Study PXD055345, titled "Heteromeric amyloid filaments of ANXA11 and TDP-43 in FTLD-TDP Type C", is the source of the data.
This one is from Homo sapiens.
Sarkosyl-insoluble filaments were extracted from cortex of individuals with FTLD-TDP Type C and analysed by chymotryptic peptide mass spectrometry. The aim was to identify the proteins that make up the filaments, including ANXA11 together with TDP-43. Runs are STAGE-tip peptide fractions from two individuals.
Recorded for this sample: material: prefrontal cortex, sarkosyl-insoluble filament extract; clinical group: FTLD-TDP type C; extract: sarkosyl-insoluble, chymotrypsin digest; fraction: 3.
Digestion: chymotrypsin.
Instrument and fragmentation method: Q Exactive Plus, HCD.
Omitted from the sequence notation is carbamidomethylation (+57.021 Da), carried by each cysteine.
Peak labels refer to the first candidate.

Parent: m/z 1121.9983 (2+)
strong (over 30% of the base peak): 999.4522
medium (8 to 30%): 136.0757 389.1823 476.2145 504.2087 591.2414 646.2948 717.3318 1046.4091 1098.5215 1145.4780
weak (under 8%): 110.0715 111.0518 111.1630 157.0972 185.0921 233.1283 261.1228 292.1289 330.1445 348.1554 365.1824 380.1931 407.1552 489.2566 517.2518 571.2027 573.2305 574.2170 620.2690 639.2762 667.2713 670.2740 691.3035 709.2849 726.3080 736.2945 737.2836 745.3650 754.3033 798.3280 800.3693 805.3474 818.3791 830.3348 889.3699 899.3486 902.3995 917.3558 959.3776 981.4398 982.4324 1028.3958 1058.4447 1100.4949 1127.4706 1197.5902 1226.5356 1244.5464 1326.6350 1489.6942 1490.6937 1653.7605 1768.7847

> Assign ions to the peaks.
110.0715: immonium H
136.0757: immonium Y
157.0972: a2
185.0921: b2
233.1283: internal-PY-CO
261.1228: internal-PY
292.1289: internal-YQ
330.1445: b3-H2O
348.1554: b3
380.1931: internal-PPNA
389.1823: internal-PYQ
407.1552: internal-YQD
476.2145: b4
504.2087: internal-PYQD
517.2518: internal-PPNAH
571.2027: internal-DYYE
573.2305: b5-H2O
574.2170: b5-NH3
591.2414: b5
620.2690: y5
646.2948: internal-PPNAHE
667.2713: internal-PYQDY
691.3035: y6
726.3080: a6
736.2945: b6-H2O
737.2836: b6-NH3
754.3033: b6
805.3474: y7
830.3348: internal-PYQDYY
899.3486: b7-H2O
902.3995: y8
981.4398: y9-H2O
982.4324: y9-NH3
999.4522: y9
1028.3958: b8-H2O
1046.4091: b8
1098.5215: y10
1127.4706: b9-H2O
1145.4780: b9
1197.5902: y11
1226.5356: b10-H2O
1244.5464: b10
1326.6350: y12
1489.6942: y13
1490.6937: y13 M+1

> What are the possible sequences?
SPYQDYYEVVPPNAHEATY
Estimated confidence: very high

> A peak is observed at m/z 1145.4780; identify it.
m/z 1145.4780 is due to b9, that is, the first 9 residues (SPYQDYYEV), charge 1+.

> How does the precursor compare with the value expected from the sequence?
The error is -1.5 ppm relative to the theoretical m/z of 1122.0000.

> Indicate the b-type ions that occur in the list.
b2, b3, b4, b5, b6, b8, b9 and b10.